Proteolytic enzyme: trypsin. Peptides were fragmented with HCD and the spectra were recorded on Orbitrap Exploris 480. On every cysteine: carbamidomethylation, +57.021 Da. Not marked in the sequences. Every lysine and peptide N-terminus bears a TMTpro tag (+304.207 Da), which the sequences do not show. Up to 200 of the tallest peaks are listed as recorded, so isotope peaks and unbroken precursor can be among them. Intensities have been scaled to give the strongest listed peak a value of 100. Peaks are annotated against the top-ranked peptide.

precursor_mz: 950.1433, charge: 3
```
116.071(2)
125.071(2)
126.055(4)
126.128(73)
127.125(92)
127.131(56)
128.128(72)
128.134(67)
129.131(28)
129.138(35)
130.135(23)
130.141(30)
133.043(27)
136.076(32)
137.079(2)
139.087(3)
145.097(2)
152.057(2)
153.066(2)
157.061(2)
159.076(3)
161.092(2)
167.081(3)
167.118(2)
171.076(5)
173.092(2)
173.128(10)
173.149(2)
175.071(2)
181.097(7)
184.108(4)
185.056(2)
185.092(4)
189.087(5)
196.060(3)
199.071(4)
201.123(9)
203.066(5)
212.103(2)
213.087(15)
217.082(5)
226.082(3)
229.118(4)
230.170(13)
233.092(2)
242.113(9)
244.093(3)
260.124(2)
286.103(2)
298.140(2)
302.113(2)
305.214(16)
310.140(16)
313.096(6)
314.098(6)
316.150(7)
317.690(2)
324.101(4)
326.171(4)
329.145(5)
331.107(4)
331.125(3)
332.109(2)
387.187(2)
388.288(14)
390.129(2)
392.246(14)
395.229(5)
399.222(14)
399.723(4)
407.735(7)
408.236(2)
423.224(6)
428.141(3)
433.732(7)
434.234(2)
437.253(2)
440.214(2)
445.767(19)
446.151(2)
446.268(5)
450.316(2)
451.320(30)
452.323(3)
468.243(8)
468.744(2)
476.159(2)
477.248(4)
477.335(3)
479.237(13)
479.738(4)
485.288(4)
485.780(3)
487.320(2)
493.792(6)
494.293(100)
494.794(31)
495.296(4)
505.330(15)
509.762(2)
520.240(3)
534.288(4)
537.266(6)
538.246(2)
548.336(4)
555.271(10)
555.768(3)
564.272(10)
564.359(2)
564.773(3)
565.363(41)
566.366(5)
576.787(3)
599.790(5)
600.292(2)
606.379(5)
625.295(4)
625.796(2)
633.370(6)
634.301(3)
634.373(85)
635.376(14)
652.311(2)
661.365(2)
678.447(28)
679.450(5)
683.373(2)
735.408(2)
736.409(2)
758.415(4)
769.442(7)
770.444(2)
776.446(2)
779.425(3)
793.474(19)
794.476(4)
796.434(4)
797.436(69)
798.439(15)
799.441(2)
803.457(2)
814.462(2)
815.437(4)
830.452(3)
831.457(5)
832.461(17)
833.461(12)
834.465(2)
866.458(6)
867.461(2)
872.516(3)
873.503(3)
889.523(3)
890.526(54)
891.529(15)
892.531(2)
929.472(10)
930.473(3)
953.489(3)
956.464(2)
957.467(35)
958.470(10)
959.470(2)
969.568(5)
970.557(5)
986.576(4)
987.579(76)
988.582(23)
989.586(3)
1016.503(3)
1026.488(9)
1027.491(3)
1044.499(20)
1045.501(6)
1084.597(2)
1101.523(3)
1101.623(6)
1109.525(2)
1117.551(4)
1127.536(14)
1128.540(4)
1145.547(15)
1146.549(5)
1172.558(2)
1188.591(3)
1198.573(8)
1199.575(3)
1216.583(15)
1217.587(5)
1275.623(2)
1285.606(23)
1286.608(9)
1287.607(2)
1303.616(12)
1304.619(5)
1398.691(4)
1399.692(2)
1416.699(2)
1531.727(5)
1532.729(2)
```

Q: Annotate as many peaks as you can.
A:
451.320,y1
565.363,y2
678.447,y3
793.474,y4
890.526,y5
445.767,y5++
987.579,y6
494.293,y6++
1101.623,y7
1026.488,y16++
1172.558,y18++
392.246,b1
505.330,b2
634.373,b3
797.436,b4
957.467,b5
1044.499,b6
1145.547,b7
1216.583,b8
1303.616,b9
1416.699,b10
1531.727,b11
548.336,y2-NH3
776.446,y4-NH3
872.516,y5-H2O
873.503,y5-NH3
437.253,y5-NH3++
969.568,y6-H2O
970.557,y6-NH3
485.288,y6-H2O++
485.780,y6-NH3++
1084.597,y7-NH3
487.320,b2-H2O
779.425,b4-H2O
1127.536,b7-H2O
1198.573,b8-H2O
1285.606,b9-H2O
1398.691,b10-H2O
477.335,a2
606.379,a3
769.442,a4
929.472,a5
1016.503,a6
1117.551,a7
1188.591,a8
1275.623,a9
145.097,int TA-CO
159.076,int AS
161.092,int ST-CO
171.076,int ST-H2O
173.092,int TA
173.128,int SI-CO
175.071,int DS-CO
184.108,int NP-CO
185.056,int DS-H2O
185.092,int PD-CO
189.087,int ST
199.071,int SE-H2O
201.123,int SI
203.066,int DS
212.103,int NP
213.087,int PD
217.082,int SE
226.082,int EN-H2O
229.118,int ID
242.113,int STA-H2O
244.093,int EN
260.124,int STA
298.140,int SID-H2O
310.140,int PPD
314.098,int DSE-H2O
316.150,int SID
324.101,int YC
326.171,int PDL
331.125,int SEN
332.109,int DSE
387.187,int ASID
423.224,int PPDL
440.214,int PDLN
446.151,int DSEN
537.266,int PPDLN
133.043,immonium C(cam)
136.076,immonium Y
305.214,intact tag
126.128,reporter
127.125,reporter
127.131,reporter
128.128,reporter
128.134,reporter
129.131,reporter
129.138,reporter
130.135,reporter
130.141,reporter
137.079,immonium Y isotope
446.268,y5++ isotope
452.323,y1 isotope
494.794,y6++ isotope
495.296,y6++ 2nd isotope
566.366,y2 isotope
635.376,b3 isotope
679.450,y3 isotope
770.444,a4 isotope
794.476,y4 isotope
798.439,b4 isotope
799.441,b4 2nd isotope
891.529,y5 isotope
892.531,y5 2nd isotope
930.473,a5 isotope
958.470,b5 isotope
959.470,b5 2nd isotope
988.582,y6 isotope
989.586,y6 2nd isotope
1045.501,b6 isotope
1128.540,b7-H2O isotope
1146.549,b7 isotope
1199.575,b8-H2O isotope
1217.587,b8 isotope
1286.608,b9-H2O isotope
1287.607,b9-H2O 2nd isotope
1304.619,b9 isotope
1399.692,b10-H2O isotope
1532.729,b11 isotope

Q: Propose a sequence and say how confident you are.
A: SLEYCSTASIDSENPPDLNK [99%]

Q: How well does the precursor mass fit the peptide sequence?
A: The m/z calculates to 950.1437, so the error is -0.4 ppm.